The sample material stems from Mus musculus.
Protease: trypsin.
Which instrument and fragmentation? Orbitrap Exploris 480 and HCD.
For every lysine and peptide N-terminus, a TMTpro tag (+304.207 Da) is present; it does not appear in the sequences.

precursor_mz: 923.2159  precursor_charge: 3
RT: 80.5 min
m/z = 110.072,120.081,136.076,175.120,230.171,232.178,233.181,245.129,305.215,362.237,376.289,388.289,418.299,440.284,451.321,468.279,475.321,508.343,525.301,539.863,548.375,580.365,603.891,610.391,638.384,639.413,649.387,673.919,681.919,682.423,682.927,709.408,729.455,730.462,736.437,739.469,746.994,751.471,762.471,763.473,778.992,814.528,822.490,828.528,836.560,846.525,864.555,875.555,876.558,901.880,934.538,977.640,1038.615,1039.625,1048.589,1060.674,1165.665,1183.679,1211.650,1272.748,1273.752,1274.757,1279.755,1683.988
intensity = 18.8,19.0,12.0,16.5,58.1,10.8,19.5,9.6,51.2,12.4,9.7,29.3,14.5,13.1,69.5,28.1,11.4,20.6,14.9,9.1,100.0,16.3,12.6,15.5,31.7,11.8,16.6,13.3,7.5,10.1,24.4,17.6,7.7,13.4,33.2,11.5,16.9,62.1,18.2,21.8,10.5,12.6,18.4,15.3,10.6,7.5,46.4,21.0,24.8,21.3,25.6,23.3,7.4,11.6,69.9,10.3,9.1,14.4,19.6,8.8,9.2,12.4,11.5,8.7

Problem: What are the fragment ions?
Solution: {"1048.589": "y6", "451.321": "y1", "751.471": "b4", "305.215": "cleaved tag", "864.555": "b5", "638.384": "b3", "468.279": "b1", "977.640": "b6", "901.880": "p-64(3+)", "1211.650": "y7", "822.490": "y4", "709.408": "y3", "580.365": "y2", "610.391": "a3", "525.301": "b2", "440.284": "a1", "136.076": "Imm-Y", "836.560": "a5", "778.992": "b8(2+)", "1060.674": "b7-64"}

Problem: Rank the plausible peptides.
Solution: YGLLILM[Oxidation]KYPEIEEK
Confidence: 0.99
Likely interfering peptide: GLSSLLYGSIPK [z=2] - b2 475.321, y2 548.375, b4 649.387, b5 762.471, b6 875.555, b7 1038.615